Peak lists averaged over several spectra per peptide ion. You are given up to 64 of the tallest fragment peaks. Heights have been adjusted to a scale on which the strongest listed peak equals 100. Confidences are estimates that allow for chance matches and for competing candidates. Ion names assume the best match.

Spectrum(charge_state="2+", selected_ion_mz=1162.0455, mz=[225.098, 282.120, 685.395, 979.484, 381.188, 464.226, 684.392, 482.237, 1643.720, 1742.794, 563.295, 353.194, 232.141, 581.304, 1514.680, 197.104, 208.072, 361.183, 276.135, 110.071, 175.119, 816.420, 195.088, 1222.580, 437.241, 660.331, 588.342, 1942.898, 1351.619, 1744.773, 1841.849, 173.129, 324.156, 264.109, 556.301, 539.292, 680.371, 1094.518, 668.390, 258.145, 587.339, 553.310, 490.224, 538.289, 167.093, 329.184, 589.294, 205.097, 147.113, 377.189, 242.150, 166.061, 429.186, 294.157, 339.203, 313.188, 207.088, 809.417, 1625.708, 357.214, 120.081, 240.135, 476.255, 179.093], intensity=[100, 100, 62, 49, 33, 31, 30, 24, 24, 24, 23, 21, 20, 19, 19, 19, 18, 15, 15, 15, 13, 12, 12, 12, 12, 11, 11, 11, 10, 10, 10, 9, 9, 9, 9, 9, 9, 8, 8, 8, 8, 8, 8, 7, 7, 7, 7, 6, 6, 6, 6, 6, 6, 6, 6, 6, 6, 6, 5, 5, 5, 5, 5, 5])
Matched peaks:
  175.119 y1 +R
  232.141 y2 +G
  361.183 y3 +E
  490.224 y4 +E
  589.294 y5 +V
  660.331 y6 +A
  816.420 y8 +GV
  979.484 y9 +Y
  1094.518 y10 +D
  1222.580 y11 +Q
  1351.619 y12 +E
  1514.680 y13 +Y
  1643.720 y14 +E
  1742.794 y15 +V
  1841.849 y16 +V
  1942.898 y17 +T
  225.098 b2 +SH
  282.120 b3 +G
  381.188 b4 +V
  482.237 b5 +T
  581.304 b6 +V
  680.371 b7 +V
  809.417 b8 +E
  1625.708 y14-H2O
  207.088 b2-H2O
  264.109 b3-H2O
  464.226 b5-H2O
  563.295 b6-H2O
  197.104 a2
  353.194 a4
  553.310 a6
  167.093 int HG-CO
  195.088 int HG
  240.135 int GVT-H2O
  258.145 int GVT
  294.157 int HGV
  357.214 int GVTV
  110.071 Imm-H
Likeliest peptide: SHGVTVVEYEQDYGVAVEEGR, probability 99%
Modifications: none | Formula: C100H151N27O37 | Monoisotopic mass: 2322.0764 Da | Share of listed intensity explained: 71% | Cleavages seen: 18 of 20 | Protein match: D-serine dehydratase (dsdA, P00926) | Residues: 204-224 | Residues the ladder does not order: S1-H2, G14-V15

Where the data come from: The specimen is from Escherichia coli. Fragmentation type: HCD.